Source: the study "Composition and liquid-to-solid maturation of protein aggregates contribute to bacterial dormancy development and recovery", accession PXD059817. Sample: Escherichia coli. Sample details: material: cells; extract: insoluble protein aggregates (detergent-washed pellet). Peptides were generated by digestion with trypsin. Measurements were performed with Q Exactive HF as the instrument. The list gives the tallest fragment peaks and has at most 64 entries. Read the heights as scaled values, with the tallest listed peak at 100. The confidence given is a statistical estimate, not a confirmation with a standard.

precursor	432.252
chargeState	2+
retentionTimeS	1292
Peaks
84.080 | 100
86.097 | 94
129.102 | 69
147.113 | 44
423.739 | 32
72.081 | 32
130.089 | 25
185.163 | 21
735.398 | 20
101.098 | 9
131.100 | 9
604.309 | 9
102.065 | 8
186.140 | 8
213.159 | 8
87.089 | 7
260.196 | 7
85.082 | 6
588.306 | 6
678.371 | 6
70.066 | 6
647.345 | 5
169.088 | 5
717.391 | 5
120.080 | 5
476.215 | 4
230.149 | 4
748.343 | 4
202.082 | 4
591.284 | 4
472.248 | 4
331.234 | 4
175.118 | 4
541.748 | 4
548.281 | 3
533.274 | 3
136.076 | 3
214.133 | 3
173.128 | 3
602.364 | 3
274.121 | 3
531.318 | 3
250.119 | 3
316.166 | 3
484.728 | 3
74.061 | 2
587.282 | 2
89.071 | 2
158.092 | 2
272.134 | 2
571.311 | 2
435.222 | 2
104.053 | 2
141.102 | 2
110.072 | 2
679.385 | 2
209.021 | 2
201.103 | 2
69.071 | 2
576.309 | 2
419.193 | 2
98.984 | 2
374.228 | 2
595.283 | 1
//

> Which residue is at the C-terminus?
Lysine, i.e. K.

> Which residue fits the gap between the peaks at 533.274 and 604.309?
The gap is 71.035, which matches alanine (A), residue mass 71.037.

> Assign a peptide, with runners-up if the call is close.
KGFAEAIK - 99%

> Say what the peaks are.
84.080 [K-NH3 immonium], 85.082 [K-NH3 immonium iso1], 86.097 [L/I immonium], 120.080 [F immonium], 129.102 [y(1)-H2O], 147.113 [y(1)], 260.196 [y(2)], 316.166 [b(3)-NH3], 331.234 [y(3)], 419.193 [internal-FAEA], 423.739 [parent-NH3++], 531.318 [y(5)], 533.274 [b(5)], 576.309 [a(6)], 587.282 [b(6)-NH3], 604.309 [b(6)], 678.371 [y(6)], 717.391 [b(7)], 735.398 [y(7)]